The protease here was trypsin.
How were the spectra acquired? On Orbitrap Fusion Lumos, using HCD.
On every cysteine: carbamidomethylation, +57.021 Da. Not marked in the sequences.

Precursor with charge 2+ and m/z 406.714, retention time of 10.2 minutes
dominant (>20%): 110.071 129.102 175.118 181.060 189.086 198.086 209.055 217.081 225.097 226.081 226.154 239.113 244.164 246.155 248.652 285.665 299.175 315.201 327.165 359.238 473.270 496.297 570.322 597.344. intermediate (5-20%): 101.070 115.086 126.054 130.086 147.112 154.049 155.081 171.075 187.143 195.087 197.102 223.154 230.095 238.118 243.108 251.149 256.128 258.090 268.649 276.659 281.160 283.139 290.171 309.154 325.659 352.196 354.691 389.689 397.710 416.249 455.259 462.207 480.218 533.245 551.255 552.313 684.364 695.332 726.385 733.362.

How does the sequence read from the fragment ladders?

Neutral precursor mass: 811.413 Da, from m/z 406.714 at charge 2+.

Starting from water plus a proton (19.018), the y series reads from the C-terminus:
y1 147.112: +128.094 = K
y2 244.164: +97.052 = P
y3 315.201: +71.037 = A
y4 416.249: +101.048 = T
y5 473.270: +57.021 = G
y6 570.322: +97.052 = P
y7 684.364: +114.042 = N
The gap from the last y ion to the whole peptide (MH+) is 128.06, which corresponds to Q

Spectrum assigned to QNPGTAPK (calc. 811.419 Da).

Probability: 0.99
Ion assignments:
147.112,y1 +K
244.164,y2 +P
315.201,y3 +A
416.249,y4 +T
473.270,y5 +G
570.322,y6 +P
285.665,y6++
684.364,y7 +N
243.108,b2 +QN
129.102,y1-H2O
130.086,y1-NH3
226.154,y2-H2O
455.259,y5-H2O
552.313,y6-H2O
276.659,y6-H2O++
225.097,b2-H2O
226.081,b2-NH3
480.218,b5-H2O
551.255,b6-H2O
101.070,a1
397.710,precursor-H2O++
238.118,PGT-H2O internal
256.128,PGT internal
327.165,PGTA internal